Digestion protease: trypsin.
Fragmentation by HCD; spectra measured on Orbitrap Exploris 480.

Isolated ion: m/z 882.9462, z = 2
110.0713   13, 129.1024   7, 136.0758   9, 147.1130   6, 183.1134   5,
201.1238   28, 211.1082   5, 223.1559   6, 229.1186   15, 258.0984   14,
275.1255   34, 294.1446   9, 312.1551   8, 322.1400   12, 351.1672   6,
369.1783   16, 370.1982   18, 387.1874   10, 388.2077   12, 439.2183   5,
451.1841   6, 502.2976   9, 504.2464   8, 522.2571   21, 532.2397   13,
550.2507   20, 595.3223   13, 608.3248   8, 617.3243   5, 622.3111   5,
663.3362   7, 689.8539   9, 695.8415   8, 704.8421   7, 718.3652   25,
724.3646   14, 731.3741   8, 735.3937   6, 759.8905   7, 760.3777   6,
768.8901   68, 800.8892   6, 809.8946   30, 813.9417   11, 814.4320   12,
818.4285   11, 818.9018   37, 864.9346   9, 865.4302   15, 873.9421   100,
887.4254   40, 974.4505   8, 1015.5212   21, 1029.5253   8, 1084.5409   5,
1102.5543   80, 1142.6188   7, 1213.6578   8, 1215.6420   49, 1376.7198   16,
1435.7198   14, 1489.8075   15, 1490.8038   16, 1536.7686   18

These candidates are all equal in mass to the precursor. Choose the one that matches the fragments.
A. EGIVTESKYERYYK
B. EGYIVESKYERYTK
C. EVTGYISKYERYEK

The answer is C, EVTGYISKYERYEK. b and y ion matches: 4 for A, 3 for B and 20 for C.

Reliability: 0.99
Marked peaks:
147.1130  y1+
439.2183  y3+
595.3223  y4+
724.3646  y5+
887.4254  y6+
1015.5212  y7+
1102.5543  y8+
1215.6420  y9+
608.3248  y9++
689.8539  y10++
1435.7198  y11+
718.3652  y11++
1536.7686  y12+
768.8901  y12++
818.4285  y13++
229.1186  b2+
387.1874  b4+
550.2507  b5+
663.3362  b6+
809.8946  b13++
129.1024  y1-H2O+
1084.5409  y8-H2O+
759.8905  y12-H2O++
760.3777  y12-NH3++
211.1082  b2-H2O+
312.1551  b3-H2O+
369.1783  b4-H2O+
532.2397  b5-H2O+
800.8892  b13-H2O++
201.1238  a2+
522.2571  a5+
873.9421  precursor-H2O++
322.1400  TGY internal
136.0758  imm Y